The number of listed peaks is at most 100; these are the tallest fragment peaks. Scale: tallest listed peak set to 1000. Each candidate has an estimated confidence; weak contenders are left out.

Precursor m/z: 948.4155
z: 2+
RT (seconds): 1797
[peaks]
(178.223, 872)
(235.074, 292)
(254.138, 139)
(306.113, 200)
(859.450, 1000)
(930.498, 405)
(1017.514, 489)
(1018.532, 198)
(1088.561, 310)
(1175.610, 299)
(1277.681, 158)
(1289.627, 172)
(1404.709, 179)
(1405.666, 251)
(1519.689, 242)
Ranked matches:
#1 SM[+15.9949]AADDNSASAPSLSNWR (confidence 90%)
Calculated mass: 1894.8116 Da | Error: +2.6 ppm | Share of listed intensity explained: 52% | Neutral mass: 1894.816 Da | Order taken from the database: S1-M2, N7-S8, S10-A11, P12-R18
Labelled peaks: 235.074: b2 | 306.113: b3 | 859.450: y7 | 1017.514: y9 | 1088.561: y10 | 1289.627: y12 | 1519.689: y14

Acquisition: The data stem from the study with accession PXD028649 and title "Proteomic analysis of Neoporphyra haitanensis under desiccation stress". Organism of origin: Pyropia haitanensis. Recorded for this sample: material: thalli; treatment: hydrated (control). The digest was prepared with trypsin. Recorded with HCD fragmentation (instrument: Orbitrap Fusion Lumos).